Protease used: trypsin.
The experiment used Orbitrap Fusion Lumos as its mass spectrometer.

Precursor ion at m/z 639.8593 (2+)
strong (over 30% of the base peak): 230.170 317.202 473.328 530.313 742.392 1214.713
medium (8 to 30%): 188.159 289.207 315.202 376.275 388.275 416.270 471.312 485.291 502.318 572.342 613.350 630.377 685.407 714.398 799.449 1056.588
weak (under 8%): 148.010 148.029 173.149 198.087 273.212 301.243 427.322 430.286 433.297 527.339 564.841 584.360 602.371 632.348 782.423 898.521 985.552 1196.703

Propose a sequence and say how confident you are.
[TMT6plex]-SVNM[Oxidation]EPK[TMT6plex] - near certain, 99%

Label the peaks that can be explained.
230.170 intact tag, 289.207 a1, 317.202 b1, 376.275 y1, 388.275 a2, 416.270 b2, 473.328 y2, 502.318 a3, 530.313 b3, 584.360 y3-H2O, 602.371 y3, 613.350 b4-CH4SO, 685.407 y4-CH4SO, 742.392 b5-CH4SO, 799.449 y5-CH4SO, 898.521 y6-CH4SO

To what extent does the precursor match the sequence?
m/z (calc) = 639.8600; error = -1.1 ppm.

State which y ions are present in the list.
y1, y2 and y3.

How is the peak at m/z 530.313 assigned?
The peak at m/z 530.313 belongs to b3, i.e. the first 3 residues (SVN), charge 1+.